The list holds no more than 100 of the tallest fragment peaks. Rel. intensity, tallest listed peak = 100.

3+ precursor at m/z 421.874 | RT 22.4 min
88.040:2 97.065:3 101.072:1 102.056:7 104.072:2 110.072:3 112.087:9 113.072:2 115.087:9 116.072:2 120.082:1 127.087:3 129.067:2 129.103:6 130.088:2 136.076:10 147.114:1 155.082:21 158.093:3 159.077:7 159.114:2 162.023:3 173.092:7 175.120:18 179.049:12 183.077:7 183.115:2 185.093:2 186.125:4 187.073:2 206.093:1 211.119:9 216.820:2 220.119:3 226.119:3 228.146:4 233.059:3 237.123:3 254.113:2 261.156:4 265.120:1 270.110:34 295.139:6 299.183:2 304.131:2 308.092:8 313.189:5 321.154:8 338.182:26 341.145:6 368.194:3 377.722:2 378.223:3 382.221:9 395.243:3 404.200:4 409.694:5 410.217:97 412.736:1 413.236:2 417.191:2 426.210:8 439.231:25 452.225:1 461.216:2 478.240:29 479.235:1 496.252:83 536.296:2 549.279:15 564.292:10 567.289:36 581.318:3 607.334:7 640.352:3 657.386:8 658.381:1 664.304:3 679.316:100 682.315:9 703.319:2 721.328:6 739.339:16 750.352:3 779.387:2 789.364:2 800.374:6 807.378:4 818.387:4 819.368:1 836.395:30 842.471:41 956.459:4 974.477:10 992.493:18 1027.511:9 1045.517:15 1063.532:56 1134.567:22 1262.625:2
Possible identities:
  EAARPGDAGTYR | secure, 99%
Molecular formula: C52H82N18O19 | Calculated monoisotopic mass: 1262.6004 Da | From protein: Immunoglobulin superfamily member 8 (IGSF8, Q969P0) | Protein positions: 394-405 | Species: Homo sapiens | Order not fixed by the main ion series: none
What each peak is:
88.040 → imm(D)
101.072 → int. AG-CO
102.056 → a1
112.087 → imm(R-NH3)
127.087 → int. PG-CO
129.067 → int. AG
136.076 → imm(Y)
155.082 → int. PG
158.093 → y1-NH3
159.077 → int. GT
173.092 → a2
175.120 → y1
183.077 → b2-H2O
187.073 → int. DA
220.119 → y3++
228.146 → int. AR
237.123 → int. TY-CO
254.113 → b3-H2O
265.120 → int. TY
270.110 → int. PGD
299.183 → int. AAR
321.154 → y2-NH3
338.182 → y2
341.145 → int. PGDA
382.221 → int. ARPG
409.694 → y8-H2O++
410.217 → b4-H2O
426.210 → int. RPGD
439.231 → y3
478.240 → y4-H2O
496.252 → y4
549.279 → y5-H2O
564.292 → b6-H2O
567.289 → y5
664.304 → y6-H2O
679.316 → b7-H2O
682.315 → y6
721.328 → y7-H2O
739.339 → y7
750.352 → b8-H2O
807.378 → b9-H2O
818.387 → y8-H2O
819.368 → y8-NH3
836.395 → y8
974.477 → y9-H2O
992.493 → y9
1045.517 → y10-H2O
1063.532 → y10
1134.567 → y11

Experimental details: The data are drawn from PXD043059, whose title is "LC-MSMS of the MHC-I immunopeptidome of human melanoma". The origin of the sample is Homo sapiens. The sample: extract: MHC class I immunoprecipitated peptides. Measurement was carried out with no protease digestion. The instrument in this experiment was orbitrap.